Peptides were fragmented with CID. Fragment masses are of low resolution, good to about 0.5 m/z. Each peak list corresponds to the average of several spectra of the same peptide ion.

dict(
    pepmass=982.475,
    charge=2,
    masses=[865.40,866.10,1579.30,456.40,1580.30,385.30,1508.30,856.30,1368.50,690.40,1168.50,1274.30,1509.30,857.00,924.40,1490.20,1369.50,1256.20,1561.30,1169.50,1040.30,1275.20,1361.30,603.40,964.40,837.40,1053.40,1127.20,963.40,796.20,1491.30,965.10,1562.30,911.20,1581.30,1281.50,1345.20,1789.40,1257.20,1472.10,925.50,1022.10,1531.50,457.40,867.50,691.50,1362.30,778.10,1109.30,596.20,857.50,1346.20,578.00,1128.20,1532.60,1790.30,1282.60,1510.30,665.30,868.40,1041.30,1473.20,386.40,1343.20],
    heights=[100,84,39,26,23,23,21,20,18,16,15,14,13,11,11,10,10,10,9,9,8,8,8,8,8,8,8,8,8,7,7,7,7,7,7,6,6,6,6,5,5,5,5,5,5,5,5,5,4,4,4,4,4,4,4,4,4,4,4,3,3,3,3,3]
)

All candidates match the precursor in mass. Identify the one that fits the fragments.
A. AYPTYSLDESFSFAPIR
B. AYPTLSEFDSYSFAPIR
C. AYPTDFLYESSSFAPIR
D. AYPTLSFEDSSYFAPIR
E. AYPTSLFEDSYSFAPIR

A
Ion types: b and y; matched: 22 for A, 11 for B, 11 for C, 9 for D and 11 for E.

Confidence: very strong
Peak assignments: 385.30 [y3] | 386.40 [y3 13C] | 456.40 [y4] | 457.40 [y4 13C] | 578.00 [b5-H2O] | 596.20 [b5] | 603.40 [y5] | 665.30 [b6-H2O] | 690.40 [y6] | 691.50 [y6 13C] | 778.10 [b7-H2O] | 796.20 [b7] | 837.40 [y7] | 856.30 [y15-H2O++] | 865.40 [y15++] | 911.20 [b8] | 924.40 [y8] | 925.50 [y8 13C] | 1040.30 [b9] | 1041.30 [b9 13C] | 1053.40 [y9] | 1109.30 [b10-H2O] | 1127.20 [b10] | 1128.20 [b10 13C] | 1168.50 [y10] | 1169.50 [y10 13C] | 1274.30 [b11] | 1275.20 [b11 13C] | 1281.50 [y11] | 1282.60 [y11 13C] | 1361.30 [b12] | 1362.30 [b12 13C] | 1368.50 [y12] | 1369.50 [y12 13C] | 1508.30 [b13] | 1509.30 [b13 13C] | 1531.50 [y13] | 1532.60 [y13 13C] | 1579.30 [b14] | 1580.30 [b14 13C]